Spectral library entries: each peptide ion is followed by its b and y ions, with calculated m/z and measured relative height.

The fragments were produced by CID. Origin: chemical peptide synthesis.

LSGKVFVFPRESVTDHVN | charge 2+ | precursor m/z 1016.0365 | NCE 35
369.188 : 64 y3
386.240 : 27 b4
484.215 : 28 y4
485.308 : 95 b5
488.287 : 3 b9^2+
566.337 : 4 b10^2+
577.283 : 1 y10^2+
585.263 : 35 y5
632.377 : 77 b6
650.818 : 4 y11^2+
674.375 : 1 b12^2+
684.331 : 20 y6
700.352 : 3 y12^2+
723.909 : 6 b13^2+
731.445 : 205 b7
771.363 : 32 y7
774.433 : 6 b14^2+
823.420 : 40 y14^2+
831.946 : 64 b15^2+
878.513 : 214 b8
887.468 : 29 y15^2+
900.406 : 539 y8
900.476 : 539 b16^2+
915.979 : 81 y16^2+
950.010 : 999 b17^2+
959.495 : 47 y17^2+
975.566 : 37 b9
1056.507 : 24 y9
1131.667 : 20 b10
1153.560 : 311 y10
1260.710 : 64 b11
1300.628 : 350 y11
1347.742 : 23 b12
1399.696 : 102 y12
1446.810 : 115 b13
1546.765 : 188 y13
1547.858 : 126 b14
1645.833 : 70 y14
1662.885 : 298 b15
1799.944 : 6 b16

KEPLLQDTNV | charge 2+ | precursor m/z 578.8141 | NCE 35
232.129 : 172 y2
258.145 : 212 b2
333.177 : 94 y3
355.198 : 26 b3
355.216 : 26 b6^2+
448.204 : 383 y4
463.253 : 92 b8^2+
468.282 : 479 b4
520.275 : 719 b9^2+
581.366 : 12 b5
689.346 : 454 y6
709.424 : 851 b6
802.430 : 31 y7
824.451 : 194 b7
899.483 : 999 y8
925.499 : 381 b8
1028.526 : 21 y9
1039.542 : 117 b9

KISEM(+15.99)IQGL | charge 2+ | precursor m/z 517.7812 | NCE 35
189.123 : 363 y2
242.186 : 86 b2
303.152 : 6 b5^2+
317.182 : 157 y3
329.218 : 44 b3
359.694 : 28 b6^2+
423.723 : 144 b7^2+
430.266 : 91 y4
452.234 : 235 b8^2+
458.261 : 140 b4
577.301 : 94 y5
605.296 : 154 b5
706.344 : 40 y6
718.380 : 459 b6
793.376 : 118 y7
846.439 : 999 b7
903.460 : 184 b8
906.460 : 3 y8

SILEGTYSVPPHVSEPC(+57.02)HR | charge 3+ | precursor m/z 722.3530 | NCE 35
285.134 : 14 y4^2+
312.178 : 4 y2
314.207 : 22 b3
349.656 : 2 y5^2+
393.172 : 5 y6^2+
443.250 : 30 b4
472.209 : 10 y3
500.271 : 15 b5
511.235 : 18 y8^2+
559.762 : 25 y9^2+
569.261 : 14 y4
601.319 : 29 b6
608.288 : 999 y10^2+
657.822 : 76 y11^2+
690.862 : 46 b13^2+
698.304 : 20 y5
701.338 : 300 y12^2+
734.378 : 8 b14^2+
764.383 : 21 b7
782.870 : 161 y13^2+
785.336 : 18 y6
833.394 : 84 y14^2+
847.425 : 9 b16^2+
851.415 : 42 b8
861.904 : 267 y15^2+
884.404 : 35 y7
926.426 : 180 y16^2+
927.441 : 28 b17^2+
950.483 : 111 b9
982.968 : 204 y17^2+
995.970 : 31 b18^2+
1021.463 : 16 y8
1039.510 : 11 y18^2+
1047.536 : 6 b10
1118.516 : 3 y9
1144.589 : 3 b11
1215.569 : 7 y10
1281.647 : 2 b12
1314.637 : 5 y11

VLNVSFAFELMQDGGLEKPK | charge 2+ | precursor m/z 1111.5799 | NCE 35
327.203 : 37 b3
372.261 : 154 y3
426.271 : 82 b4
501.303 : 112 y4
513.303 : 50 b5
608.324 : 32 y11^2+
614.387 : 115 y5
660.372 : 97 b6
671.409 : 98 y6
672.845 : 38 y12^2+
728.430 : 999 y7
731.409 : 195 b7
746.379 : 20 y13^2+
781.898 : 29 y14^2+
843.457 : 406 y8
855.432 : 109 y15^2+
878.477 : 135 b8
898.948 : 226 y16^2+
948.482 : 247 y17^2+
971.516 : 358 y9
1007.520 : 235 b9
1038.527 : 89 b19^2+
1062.046 : 163 y19^2+
1102.556 : 762 y10
1120.604 : 148 b10
1215.640 : 630 y11
1251.644 : 252 b11
1344.683 : 692 y12
1379.703 : 90 b12
1491.751 : 713 y13
1494.730 : 190 b13
1551.751 : 26 b14
1562.788 : 569 y14
1608.773 : 46 b15
1709.857 : 272 y15
1721.857 : 92 b16
1796.889 : 285 y16
1850.899 : 135 b17
1895.957 : 20 y17
1978.994 : 84 b18

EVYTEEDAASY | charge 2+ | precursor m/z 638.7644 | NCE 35
182.081 : 156 y1
229.118 : 61 b2
269.113 : 767 y2
340.150 : 173 y3
392.182 : 73 b3
411.187 : 156 y4
493.229 : 92 b4
526.214 : 316 y5
622.272 : 606 b5
655.257 : 196 y6
751.314 : 341 b6
784.300 : 149 y7
866.341 : 169 b7
885.347 : 137 y8
937.379 : 234 b8
1008.416 : 999 b9
1048.411 : 125 y9
1095.448 : 851 b10
1147.479 : 3 y10

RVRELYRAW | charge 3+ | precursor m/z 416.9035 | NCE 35
205.097 : 46 y1
206.643 : 28 b3^2+
216.621 : 1 y3^2+
256.177 : 9 b2
271.164 : 24 b4^2+
276.134 : 8 y2
298.153 : 5 y4^2+
327.706 : 8 b5^2+
354.695 : 999 y5^2+
409.238 : 15 b6^2+
412.278 : 1 b3
419.216 : 1 y6^2+
432.235 : 14 y3
487.288 : 11 b7^2+
497.267 : 11 y7^2+
522.807 : 42 b8^2+
541.320 : 1 b4
546.801 : 27 y8^2+
595.299 : 186 y4
654.405 : 1 b5
708.383 : 21 y5
817.468 : 1 b6
837.425 : 8 y6
993.526 : 1 y7

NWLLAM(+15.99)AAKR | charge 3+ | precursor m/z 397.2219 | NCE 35
175.119 : 7 y1
187.629 : 1 y3^2+
223.148 : 7 y4^2+
296.665 : 16 y5^2+
301.130 : 275 b2
303.214 : 15 y2
332.184 : 82 y6^2+
374.251 : 12 y3
388.726 : 265 y7^2+
414.214 : 65 b3
445.268 : 999 y8^2+
445.288 : 999 y4
508.273 : 6 b9^2+
527.298 : 11 b4
538.308 : 97 y9^2+
592.324 : 3 y5
598.335 : 2 b5
663.361 : 10 y6
776.445 : 1 y7
816.407 : 1 b7
887.444 : 1 b8

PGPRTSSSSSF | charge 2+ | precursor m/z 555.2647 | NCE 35
166.086 : 215 y1
253.118 : 290 y2
255.145 : 16 b5^2+
298.661 : 18 b6^2+
340.150 : 68 y3
342.177 : 39 b7^2+
408.235 : 170 b4
427.182 : 76 y4
429.209 : 285 b9^2+
429.701 : 56 y8^2+
472.725 : 999 b10^2+
478.228 : 160 y9^2+
506.738 : 119 y10^2+
509.283 : 111 b5
514.214 : 310 y5
596.315 : 82 b6
601.246 : 36 y6
683.347 : 127 b7
770.379 : 167 b8
857.411 : 273 b9
858.395 : 87 y8
944.443 : 279 b10
955.448 : 75 y9
1012.469 : 40 y10

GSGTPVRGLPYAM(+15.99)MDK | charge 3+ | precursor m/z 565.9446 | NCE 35
197.094 : 2 y3^2+
202.082 : 2 b3
262.140 : 6 y2
303.130 : 113 b4
306.130 : 12 y5^2+
328.180 : 4 b7^2+
393.180 : 1 y3
400.183 : 14 b5
413.233 : 270 b9^2+
436.188 : 802 y7^2+
461.759 : 39 b10^2+
492.730 : 11 y8^2+
499.251 : 31 b6
521.241 : 12 y9^2+
540.216 : 80 y4
543.291 : 90 b11^2+
578.809 : 45 b12^2+
599.291 : 11 y10^2+
611.253 : 68 y5
648.826 : 9 y11^2+
652.327 : 9 b13^2+
655.352 : 7 b7
697.352 : 999 y12^2+
712.374 : 22 b8
747.876 : 59 y13^2+
774.316 : 43 y6
775.361 : 49 b15^2+
776.387 : 252 y14^2+
825.458 : 230 b9
871.369 : 497 y7
922.510 : 1 b10
984.453 : 8 y8
1085.574 : 2 b11

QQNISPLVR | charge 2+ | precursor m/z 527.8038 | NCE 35
175.119 : 18 y1
242.666 : 4 y4^2+
257.124 : 23 b2
274.187 : 19 y2
286.182 : 8 y5^2+
371.167 : 8 b3
387.271 : 9 y3
399.745 : 16 y7^2+
463.775 : 9 y8^2+
484.251 : 306 b4
484.324 : 306 y4
571.283 : 999 b5
571.356 : 999 y5
668.336 : 2 b6
684.440 : 49 y6
781.420 : 6 b7
798.483 : 100 y7
880.489 : 10 b8
926.542 : 3 y8

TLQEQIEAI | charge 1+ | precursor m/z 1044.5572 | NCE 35
343.198 : 14 b3
472.240 : 28 b4
573.324 : 44 y5
600.299 : 99 b5
702.367 : 35 y6
713.383 : 373 b6
830.425 : 54 y7
842.425 : 303 b7
913.463 : 999 b8